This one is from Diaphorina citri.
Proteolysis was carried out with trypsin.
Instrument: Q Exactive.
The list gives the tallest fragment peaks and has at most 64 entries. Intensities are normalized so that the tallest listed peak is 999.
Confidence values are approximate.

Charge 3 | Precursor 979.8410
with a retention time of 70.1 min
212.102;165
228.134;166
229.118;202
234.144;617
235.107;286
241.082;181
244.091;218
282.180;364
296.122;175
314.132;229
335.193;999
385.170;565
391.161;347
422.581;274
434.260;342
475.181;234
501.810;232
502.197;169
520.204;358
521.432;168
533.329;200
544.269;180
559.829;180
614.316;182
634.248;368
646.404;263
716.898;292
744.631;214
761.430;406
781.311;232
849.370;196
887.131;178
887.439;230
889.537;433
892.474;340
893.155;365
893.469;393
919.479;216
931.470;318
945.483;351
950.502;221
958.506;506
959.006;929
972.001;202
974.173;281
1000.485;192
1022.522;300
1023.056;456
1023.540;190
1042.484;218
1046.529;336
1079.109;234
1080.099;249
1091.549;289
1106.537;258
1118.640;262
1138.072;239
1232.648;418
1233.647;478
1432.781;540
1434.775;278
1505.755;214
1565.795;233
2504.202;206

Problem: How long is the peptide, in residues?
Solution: 26 residues.

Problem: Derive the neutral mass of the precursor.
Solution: The expression (m/z − 1.00728) × 3 evaluates to 2936.501 Da.

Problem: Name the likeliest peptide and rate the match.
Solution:
1. FDQENFLKPSEAVSLDDIKDLVVTSK, 99%

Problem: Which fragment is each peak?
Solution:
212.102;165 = ?
228.134;166 = ?
229.118;202 = ?
234.144;617 = y2
235.107;286 = a2
241.082;181 = ?
244.091;218 = ?
282.180;364 = ?
296.122;175 = int. PSE-H2O
314.132;229 = int. PSE
335.193;999 = y3
385.170;565 = int. PSEA
391.161;347 = b3
422.581;274 = ?
434.260;342 = y4
475.181;234 = ?
501.810;232 = y9^2
502.197;169 = b4-H2O
520.204;358 = b4
521.432;168 = ?
533.329;200 = y5
544.269;180 = ?
559.829;180 = ?
614.316;182 = ?
634.248;368 = b5
646.404;263 = y6
716.898;292 = y13^2
744.631;214 = ?
761.430;406 = y7
781.311;232 = b6
849.370;196 = ?
887.131;178 = ?
887.439;230 = ?
889.537;433 = y8
892.474;340 = y24^3
893.155;365 = ?
893.469;393 = ?
919.479;216 = ?
931.470;318 = ?
945.483;351 = ?
950.502;221 = ?
958.506;506 = y18^2
959.006;929 = y18^2+i
972.001;202 = ?
974.173;281 = prec-NH3^3
1000.485;192 = ?
1022.522;300 = ?
1023.056;456 = ?
1023.540;190 = ?
1042.484;218 = ?
1046.529;336 = ?
1079.109;234 = y20^2
1080.099;249 = ?
1091.549;289 = ?
1106.537;258 = ?
1118.640;262 = ?
1138.072;239 = ?
1232.648;418 = ?
1233.647;478 = ?
1432.781;540 = y13
1434.775;278 = ?
1505.755;214 = ?
1565.795;233 = ?
2504.202;206 = ?